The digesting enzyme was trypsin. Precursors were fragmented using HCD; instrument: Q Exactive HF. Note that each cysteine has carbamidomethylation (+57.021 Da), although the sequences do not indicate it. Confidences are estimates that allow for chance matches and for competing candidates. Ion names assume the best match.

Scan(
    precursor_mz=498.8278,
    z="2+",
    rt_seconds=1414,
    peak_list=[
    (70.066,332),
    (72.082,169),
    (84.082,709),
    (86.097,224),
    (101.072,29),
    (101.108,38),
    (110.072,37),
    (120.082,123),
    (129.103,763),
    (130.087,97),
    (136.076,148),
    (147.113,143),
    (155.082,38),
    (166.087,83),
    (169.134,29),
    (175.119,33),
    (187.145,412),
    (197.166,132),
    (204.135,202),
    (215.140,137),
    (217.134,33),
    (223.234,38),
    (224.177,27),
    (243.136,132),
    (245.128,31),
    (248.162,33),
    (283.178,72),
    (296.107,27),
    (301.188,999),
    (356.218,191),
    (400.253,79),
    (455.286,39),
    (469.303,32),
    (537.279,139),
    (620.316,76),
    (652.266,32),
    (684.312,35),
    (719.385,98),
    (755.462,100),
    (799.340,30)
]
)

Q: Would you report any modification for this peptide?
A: No reportable modification.

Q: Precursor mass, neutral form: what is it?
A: 995.641 Da, the result of (m/z minus 1.00728) times 2.

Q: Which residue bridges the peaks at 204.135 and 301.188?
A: The interval measures 97.053 and matches proline (P), residue mass 97.053.

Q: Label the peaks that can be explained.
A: [(147.113, "y1"), (204.135, "y2"), (301.188, "y3"), (400.253, "y4"), (755.462, "y7"), (129.103, "y1-H2O"), (130.087, "y1-NH3"), (283.178, "y3-H2O"), (224.177, "b2-H2O"), (101.108, "a1"), (356.218, "internal ILE"), (455.286, "internal LEIV"), (469.303, "internal ILEI"), (70.066, "imm P"), (72.082, "imm V"), (84.082, "imm K-NH3"), (86.097, "imm L/I")]

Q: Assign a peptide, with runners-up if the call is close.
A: KILEIVPGK
Reliability: 99%

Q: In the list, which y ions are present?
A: y1, y2, y3, y4 and y7.

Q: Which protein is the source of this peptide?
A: Transaldolase (SMACR_05032, A0A8S9A325), residues 85 to 93.

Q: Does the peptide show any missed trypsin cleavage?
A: No cut occurred after K1, so the count is 1.

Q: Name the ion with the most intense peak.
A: m/z 301.188 is labelled y3, which refers to the last 3 residues (PGK), charge 1+.